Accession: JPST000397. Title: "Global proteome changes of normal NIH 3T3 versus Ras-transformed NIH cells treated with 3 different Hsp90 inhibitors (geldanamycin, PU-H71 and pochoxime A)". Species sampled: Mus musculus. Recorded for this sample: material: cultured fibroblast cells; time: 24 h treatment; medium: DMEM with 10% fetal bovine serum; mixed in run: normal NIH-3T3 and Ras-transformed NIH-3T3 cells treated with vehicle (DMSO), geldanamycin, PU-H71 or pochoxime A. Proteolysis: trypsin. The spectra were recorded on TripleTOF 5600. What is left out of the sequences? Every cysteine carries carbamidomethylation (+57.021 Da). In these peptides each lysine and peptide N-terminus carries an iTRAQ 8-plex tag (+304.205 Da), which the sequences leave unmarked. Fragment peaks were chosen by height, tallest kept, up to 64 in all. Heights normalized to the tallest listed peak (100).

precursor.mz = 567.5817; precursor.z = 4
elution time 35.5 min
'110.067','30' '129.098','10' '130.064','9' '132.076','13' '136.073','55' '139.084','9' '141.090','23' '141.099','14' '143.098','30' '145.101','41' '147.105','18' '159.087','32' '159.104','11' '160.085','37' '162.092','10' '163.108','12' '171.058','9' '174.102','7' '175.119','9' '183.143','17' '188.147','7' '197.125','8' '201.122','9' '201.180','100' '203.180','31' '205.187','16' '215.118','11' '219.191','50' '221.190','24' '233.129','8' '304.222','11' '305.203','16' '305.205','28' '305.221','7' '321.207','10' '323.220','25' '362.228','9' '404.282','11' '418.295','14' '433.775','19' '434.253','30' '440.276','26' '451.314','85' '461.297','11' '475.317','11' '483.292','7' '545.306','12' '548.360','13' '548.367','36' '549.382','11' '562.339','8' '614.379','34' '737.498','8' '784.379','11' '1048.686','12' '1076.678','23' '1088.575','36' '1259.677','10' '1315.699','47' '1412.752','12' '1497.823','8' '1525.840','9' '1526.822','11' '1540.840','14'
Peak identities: 451.314 (y1+) | 614.379 (y2+) | 434.253 (b1+) | 433.775 (b2++) | 1076.678 (b4+) | 1540.840 (b7+) | 1048.686 (a4+) | 136.073 (imm. Y) | 159.087 (imm. W)
Putative IDs:
* EKPLWYDIYK (prob. 0.99)
Modified residues: only the fixed ones
Matched intensity: 24%
Order taken from the database: P3-L4, W5-D7